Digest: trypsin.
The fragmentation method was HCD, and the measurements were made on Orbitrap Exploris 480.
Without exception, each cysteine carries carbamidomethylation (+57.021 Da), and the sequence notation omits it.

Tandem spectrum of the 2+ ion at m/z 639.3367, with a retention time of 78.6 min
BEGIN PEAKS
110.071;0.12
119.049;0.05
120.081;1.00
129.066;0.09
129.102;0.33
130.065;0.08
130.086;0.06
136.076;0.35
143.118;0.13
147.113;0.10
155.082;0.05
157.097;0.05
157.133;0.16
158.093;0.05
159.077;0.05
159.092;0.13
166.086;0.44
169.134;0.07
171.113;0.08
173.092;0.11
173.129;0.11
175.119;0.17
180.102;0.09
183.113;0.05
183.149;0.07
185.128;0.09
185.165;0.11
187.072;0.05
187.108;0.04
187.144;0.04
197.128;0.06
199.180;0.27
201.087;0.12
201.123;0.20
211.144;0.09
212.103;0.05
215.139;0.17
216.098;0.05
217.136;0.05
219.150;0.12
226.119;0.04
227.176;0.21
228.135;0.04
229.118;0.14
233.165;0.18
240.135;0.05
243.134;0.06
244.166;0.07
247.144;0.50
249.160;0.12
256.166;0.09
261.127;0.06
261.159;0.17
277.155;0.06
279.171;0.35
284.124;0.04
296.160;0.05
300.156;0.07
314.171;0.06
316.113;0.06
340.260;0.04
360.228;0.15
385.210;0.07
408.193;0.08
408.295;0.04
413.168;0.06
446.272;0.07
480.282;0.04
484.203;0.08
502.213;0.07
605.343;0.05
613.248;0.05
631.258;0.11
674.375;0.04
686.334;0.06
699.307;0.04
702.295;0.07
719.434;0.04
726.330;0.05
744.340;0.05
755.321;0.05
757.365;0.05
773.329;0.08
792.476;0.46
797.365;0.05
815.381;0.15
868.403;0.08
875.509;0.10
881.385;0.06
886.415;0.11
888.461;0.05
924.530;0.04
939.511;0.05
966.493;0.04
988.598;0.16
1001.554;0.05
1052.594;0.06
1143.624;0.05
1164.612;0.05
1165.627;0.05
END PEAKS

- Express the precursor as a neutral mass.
  In daltons, 1276.659, from (m/z − 1.00728) × 2.

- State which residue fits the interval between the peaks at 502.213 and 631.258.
  Peak-to-peak difference 129.045; matches glutamate (E), residue mass 129.043.

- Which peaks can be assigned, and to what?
  166.09 = y1; 279.17 = y2; 201.09 = b2; 316.11 = b3; 502.21 = b5; 631.26 = b6; 744.34 = b7; 815.38 = b8; 886.42 = b9; 261.16 = y2-H2O; 484.20 = b5-H2O; 613.25 = b6-H2O; 726.33 = b7-H2O; 797.37 = b8-H2O; 868.40 = b9-H2O; 173.09 = a2; 256.17 = internal-IAA; 296.16 = internal-EIA-H2O; 314.17 = internal-EIA; 385.21 = internal-EIAA; 120.08 = imm. F

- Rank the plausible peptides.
  AEDSVEIAAILF
P(correct): 0.99
Other candidates: -

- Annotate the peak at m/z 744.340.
  For m/z 744.340, the assignment is b7: the first 7 residues (AEDSVEI), charge 1+.

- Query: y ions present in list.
  y1 and y2.

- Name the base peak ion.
  That's imm. F at m/z 120.081, in other words the immonium ion of phenylalanine.